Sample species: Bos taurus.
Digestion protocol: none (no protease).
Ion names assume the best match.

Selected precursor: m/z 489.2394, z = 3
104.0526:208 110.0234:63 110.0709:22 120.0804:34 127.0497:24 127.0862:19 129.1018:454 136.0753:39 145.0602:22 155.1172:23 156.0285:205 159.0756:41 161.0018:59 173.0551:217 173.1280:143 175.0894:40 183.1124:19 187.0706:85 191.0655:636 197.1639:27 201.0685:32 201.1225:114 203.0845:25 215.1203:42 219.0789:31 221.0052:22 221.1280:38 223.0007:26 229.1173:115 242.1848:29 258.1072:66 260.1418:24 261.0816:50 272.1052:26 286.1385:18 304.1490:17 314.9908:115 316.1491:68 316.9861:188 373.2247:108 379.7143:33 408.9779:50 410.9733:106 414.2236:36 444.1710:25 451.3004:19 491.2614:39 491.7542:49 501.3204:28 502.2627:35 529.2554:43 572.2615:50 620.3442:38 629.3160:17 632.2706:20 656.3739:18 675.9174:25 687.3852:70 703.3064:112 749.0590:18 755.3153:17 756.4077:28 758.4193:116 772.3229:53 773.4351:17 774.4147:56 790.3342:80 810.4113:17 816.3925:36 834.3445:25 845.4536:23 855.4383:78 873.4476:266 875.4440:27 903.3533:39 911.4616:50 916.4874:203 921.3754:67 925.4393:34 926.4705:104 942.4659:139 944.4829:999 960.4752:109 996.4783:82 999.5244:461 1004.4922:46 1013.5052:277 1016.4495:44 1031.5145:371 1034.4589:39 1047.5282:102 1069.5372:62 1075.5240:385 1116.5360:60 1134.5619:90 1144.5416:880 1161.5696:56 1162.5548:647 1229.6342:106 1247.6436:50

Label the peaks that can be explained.
ion	m/z
y2 +DG	191.0655
y3 +L	304.1490
b2 +KI	242.1848
b3 +M	373.2247
b4 +K	501.3204
b6 +GE	687.3852
b7 +A	758.4193
b7^2	379.7143
b8 +D	873.4476
b9 +A	944.4829
b10 +M	1075.5240
b11 +S	1162.5548
y2-18	173.0551
y3-18	286.1385
b8-18	855.4383
b9-18	926.4705
b10-18^2	529.2554
b11-18	1144.5416
b12-18^2	629.3160
a8	845.4536
a9	916.4874
a10	1047.5282
a11	1134.5619
int(GE-28)	159.0756
int(SL-28)	173.1280
int(AM-28)	175.0894
int(SL-18)	183.1124
int(GE)	187.0706
int(MS-18)	201.0685
int(SL)	201.1225
int(AM)	203.0845
int(MS)	219.0789
int(LD)	229.1173
int(GEA)	258.1072
int(MK)	260.1418
int(SLD)	316.1491
immonium M	104.0526

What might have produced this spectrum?
KIMKGEADAMSLDG
Reliability: confident